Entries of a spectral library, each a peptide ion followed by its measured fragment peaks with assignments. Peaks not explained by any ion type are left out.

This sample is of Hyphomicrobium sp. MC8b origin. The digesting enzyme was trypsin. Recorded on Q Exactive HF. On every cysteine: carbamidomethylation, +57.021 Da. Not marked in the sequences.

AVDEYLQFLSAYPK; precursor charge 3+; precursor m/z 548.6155
120.081 [97] imm. F;
129.102 [26] y1-H2O;
130.087 [4] y1-NH3;
136.076 [47] imm. Y;
143.118 [58] a2;
147.113 [20] y1;
171.113 [20] b2;
201.122 [9] int. LS;
215.104 [7] int. VD;
217.082 [15] int. DE-CO;
226.154 [24] y2-H2O;
233.165 [9] int. FL-CO;
242.149 [5] int. LQ;
244.166 [100] y2;
245.077 [43] int. DE;
249.158 [9] int. YL-CO;
261.160 [11] int. FL;
277.156 [3] int. YL;
286.139 [10] b3;
408.140 [29] int. DEY;
415.182 [11] b4;
478.267 [8] y4;
521.221 [4] int. DEYL;
565.298 [26] y5;
678.380 [15] y6;
825.445 [16] y7;
953.501 [3] y8
Estimated confidence: 99%

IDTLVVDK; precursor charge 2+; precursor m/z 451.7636
72.081 [22] imm. V;
74.061 [2] imm. T;
84.081 [10] imm. K-NH3;
86.097 [100] imm. L/I;
129.102 [14] y1-H2O;
130.086 [7] y1-NH3;
147.112 [10] y1;
187.144 [7] int. TL-CO;
197.128 [2] int. TL-H2O;
201.123 [8] a2;
213.160 [2] int. LV;
215.139 [8] int. TL;
217.081 [2] int. DT;
229.116 [8] b2;
262.139 [10] y2;
312.155 [15] b3-H2O;
314.206 [5] int. TLV;
330.165 [5] b3;
361.208 [10] y3;
429.235 [3] int. DTLV;
460.275 [2] y4
Estimated confidence: 99%

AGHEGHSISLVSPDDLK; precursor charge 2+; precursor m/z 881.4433
129.102 [50] y1-H2O;
147.113 [59] y1;
248.111 [13] b3-H2O;
260.197 [75] y2;
266.124 [59] b3;
328.114 [98] int. PDD;
395.165 [21] b4;
415.144 [21] int. SPDD;
587.304 [85] y5;
674.340 [100] y6;
676.276 [15] b7;
771.344 [16] b8-H2O;
789.367 [23] b8;
876.395 [16] b9;
971.474 [44] b10-H2O;
973.517 [43] y9;
989.478 [23] b10;
1088.542 [61] b11;
1157.561 [27] b12-H2O;
1173.622 [28] y11
Estimated confidence: 99%